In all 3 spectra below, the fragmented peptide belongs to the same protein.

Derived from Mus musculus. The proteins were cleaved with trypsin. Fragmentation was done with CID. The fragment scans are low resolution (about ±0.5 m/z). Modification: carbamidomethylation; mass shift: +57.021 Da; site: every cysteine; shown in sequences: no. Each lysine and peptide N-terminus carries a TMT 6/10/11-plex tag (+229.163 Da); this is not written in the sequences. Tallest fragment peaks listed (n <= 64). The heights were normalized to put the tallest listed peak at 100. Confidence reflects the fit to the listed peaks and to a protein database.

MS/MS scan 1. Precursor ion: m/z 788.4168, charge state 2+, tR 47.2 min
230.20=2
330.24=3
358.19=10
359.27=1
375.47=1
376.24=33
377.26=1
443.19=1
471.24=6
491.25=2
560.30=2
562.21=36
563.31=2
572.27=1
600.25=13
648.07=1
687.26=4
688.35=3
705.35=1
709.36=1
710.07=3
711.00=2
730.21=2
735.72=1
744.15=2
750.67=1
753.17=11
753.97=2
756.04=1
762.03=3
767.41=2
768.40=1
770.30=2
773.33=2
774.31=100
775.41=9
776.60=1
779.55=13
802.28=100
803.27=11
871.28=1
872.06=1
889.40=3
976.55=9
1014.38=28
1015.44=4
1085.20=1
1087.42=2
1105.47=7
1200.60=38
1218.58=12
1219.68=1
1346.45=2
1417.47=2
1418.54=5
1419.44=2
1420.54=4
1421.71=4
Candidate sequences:
#1 QIESDPDADK - 0.99
What each peak is: y1 at 376.24; y2 at 491.25; y3 at 562.21; y5 at 774.31; y6 at 889.40; y7 at 976.55; y8 at 1105.47; y9 at 1218.58; b1 at 358.19; b2 at 471.24; b3 at 600.25; b4 at 687.26; b5 at 802.28; b7 at 1014.38; b9 at 1200.60; y8-H2O at 1087.42; a1 at 330.24; prec-H2O++ at 779.55; y1 isotope at 377.26; y3 isotope at 563.31; y5 isotope at 775.41; b5 isotope at 803.27; b7 isotope at 1015.44; y9 isotope at 1219.68

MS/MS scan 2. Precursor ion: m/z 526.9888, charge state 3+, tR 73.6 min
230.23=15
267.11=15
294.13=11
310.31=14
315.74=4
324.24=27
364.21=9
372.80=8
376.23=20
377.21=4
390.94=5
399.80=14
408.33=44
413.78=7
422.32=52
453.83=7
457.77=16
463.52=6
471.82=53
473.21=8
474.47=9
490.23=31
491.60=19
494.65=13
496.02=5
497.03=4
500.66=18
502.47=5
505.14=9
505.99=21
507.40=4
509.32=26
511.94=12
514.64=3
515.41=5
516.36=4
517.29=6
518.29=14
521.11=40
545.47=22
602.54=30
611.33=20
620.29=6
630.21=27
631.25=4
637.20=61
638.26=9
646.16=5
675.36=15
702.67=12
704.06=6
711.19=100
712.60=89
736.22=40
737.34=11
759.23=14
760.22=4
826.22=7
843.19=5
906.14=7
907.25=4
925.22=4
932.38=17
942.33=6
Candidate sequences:
#1 FRNPVVFNK - 0.99
What each peak is: y1 at 376.23; y2 at 490.23; y3 at 637.20; y4 at 736.22; y6 at 932.38; b2++ at 267.11; b3++ at 324.24; b4++ at 372.80; b5 at 843.19; b5++ at 422.32; b6 at 942.33; b6++ at 471.82; b7++ at 545.47; b8++ at 602.54; y2-NH3 at 473.21; y3-NH3 at 620.29; b3-NH3 at 630.21; a2 at 505.14; prec-H2O+++ at 521.11; b3-NH3 isotope at 631.25; y3 isotope at 638.26; y4 isotope at 737.34

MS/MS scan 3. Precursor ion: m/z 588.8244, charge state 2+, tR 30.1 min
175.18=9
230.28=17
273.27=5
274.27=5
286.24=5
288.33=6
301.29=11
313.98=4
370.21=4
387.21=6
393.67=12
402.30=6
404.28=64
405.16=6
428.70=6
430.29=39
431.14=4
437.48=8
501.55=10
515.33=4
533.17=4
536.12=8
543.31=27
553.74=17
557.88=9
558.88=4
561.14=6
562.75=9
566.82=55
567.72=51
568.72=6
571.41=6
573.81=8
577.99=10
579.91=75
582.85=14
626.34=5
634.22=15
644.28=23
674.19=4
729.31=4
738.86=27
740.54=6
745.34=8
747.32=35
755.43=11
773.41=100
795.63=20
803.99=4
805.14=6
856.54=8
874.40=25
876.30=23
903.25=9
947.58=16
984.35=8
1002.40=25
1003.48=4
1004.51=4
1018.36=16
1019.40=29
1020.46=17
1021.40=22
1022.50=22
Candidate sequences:
#1 AEITETQR - 0.99
What each peak is: y1 at 175.18; y3 at 404.28; y4 at 533.17; y5 at 634.22; y6 at 747.32; y7 at 876.30; b1 at 301.29; b2 at 430.29; b3 at 543.31; b4 at 644.28; b5 at 773.41; b6 at 874.40; b7 at 1002.40; y3-NH3 at 387.21; y6-H2O at 729.31; b4-H2O at 626.34; b5-H2O at 755.43; b6-H2O at 856.54; b7-H2O at 984.35; a1 at 273.27; a2 at 402.30; a5 at 745.34; prec-H2O++ at 579.91; y3 isotope at 405.16; b2 isotope at 431.14; b7 isotope at 1003.48

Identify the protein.
EH domain-binding protein 1 (Ehbp1, Q69ZW3).

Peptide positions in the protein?
QIESDPDADK (787-796), FRNPVVFNK (1003-1011), AEITETQR (1051-1058).

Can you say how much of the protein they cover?
The peptides cover 27 of the 1231 residues, i.e. 2%.